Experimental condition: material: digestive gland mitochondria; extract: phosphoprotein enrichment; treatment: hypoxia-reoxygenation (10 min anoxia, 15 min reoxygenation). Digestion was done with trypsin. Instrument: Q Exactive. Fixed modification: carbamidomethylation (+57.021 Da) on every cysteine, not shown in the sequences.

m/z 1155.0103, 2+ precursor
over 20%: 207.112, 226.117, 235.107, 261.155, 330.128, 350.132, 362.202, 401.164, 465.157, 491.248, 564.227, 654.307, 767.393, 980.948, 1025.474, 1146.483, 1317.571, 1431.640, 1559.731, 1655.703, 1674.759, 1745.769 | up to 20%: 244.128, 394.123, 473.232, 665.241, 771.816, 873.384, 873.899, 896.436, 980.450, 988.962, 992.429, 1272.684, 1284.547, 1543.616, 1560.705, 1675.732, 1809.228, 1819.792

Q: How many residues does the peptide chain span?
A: 19 residues.

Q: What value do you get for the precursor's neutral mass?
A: Taking the proton mass 1.00728 off the m/z and then multiplying by 2 gives 2308.006 Da.

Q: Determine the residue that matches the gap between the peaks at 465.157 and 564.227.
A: Spacing 99.070 -> valine (V), residue mass 99.068.

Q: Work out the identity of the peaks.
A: 261.16 [y_2 +NK] | 362.20 [y_3 +T] | 491.25 [y_4 +E] | 654.31 [y_5 +Y] | 767.39 [y_6 +L] | 896.44 [y_7 +E] | 1025.47 [y_8 +E] | 1317.57 [y_10 +YE] | 1431.64 [y_11 +N] | 1559.73 [y_12 +K] | 1674.76 [y_13 +D] | 1745.77 [y_14 +A] | 873.38 [y_14 2+] | 980.45 [y_16 2+ +DV] | 235.11 [b_2 +AY] | 350.13 [b_3 +D] | 465.16 [b_4 +D] | 564.23 [b_5 +V] | 992.43 [b_9] | 1284.55 [b_11 +YE] | 771.82 [b_13 2+ +EE] | 1655.70 [b_14 +L] | 244.13 [y_2-NH3] | 473.23 [y_4-H2O] | 207.11 [a_2] | 1146.48 [prec-NH3 2+] | 330.13 [int. DDV] | 394.12 [int. YDD] | 401.16 [int. DDVA] | 980.95 [y_16 2+ M+1]

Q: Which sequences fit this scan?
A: AYDDVADKNYEEELYETNK
How sure: 0.99
Close rivals: none in contention